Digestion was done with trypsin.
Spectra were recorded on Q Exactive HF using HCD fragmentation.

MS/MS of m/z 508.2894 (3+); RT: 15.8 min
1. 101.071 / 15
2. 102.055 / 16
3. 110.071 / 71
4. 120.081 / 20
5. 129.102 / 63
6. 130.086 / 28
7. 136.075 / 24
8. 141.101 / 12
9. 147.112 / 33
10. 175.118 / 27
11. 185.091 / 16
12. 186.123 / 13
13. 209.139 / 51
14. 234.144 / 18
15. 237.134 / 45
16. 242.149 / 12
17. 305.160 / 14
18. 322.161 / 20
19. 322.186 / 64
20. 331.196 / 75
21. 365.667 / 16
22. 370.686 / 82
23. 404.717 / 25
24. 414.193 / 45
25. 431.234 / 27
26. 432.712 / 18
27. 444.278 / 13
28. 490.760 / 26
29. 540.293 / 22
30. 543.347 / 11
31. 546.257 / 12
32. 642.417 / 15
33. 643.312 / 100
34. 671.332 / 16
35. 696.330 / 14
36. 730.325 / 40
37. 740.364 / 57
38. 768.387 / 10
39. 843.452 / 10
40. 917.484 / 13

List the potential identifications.
  HVTTQEK(+57.02)VVLPSK (0.90)

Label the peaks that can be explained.
y1+	147.11
y2+	234.14
y3+	331.20
y4+	444.28
y5+	543.35
y6+	642.42
b2+	237.13
b6+	696.33
b8++	490.76
b9++	540.29
y1-H2O+	129.10
y1-NH3+	130.09
b7-NH3++	432.71
a2+	209.14
Imm-Q	101.07
Imm-E	102.06
Imm-H	110.07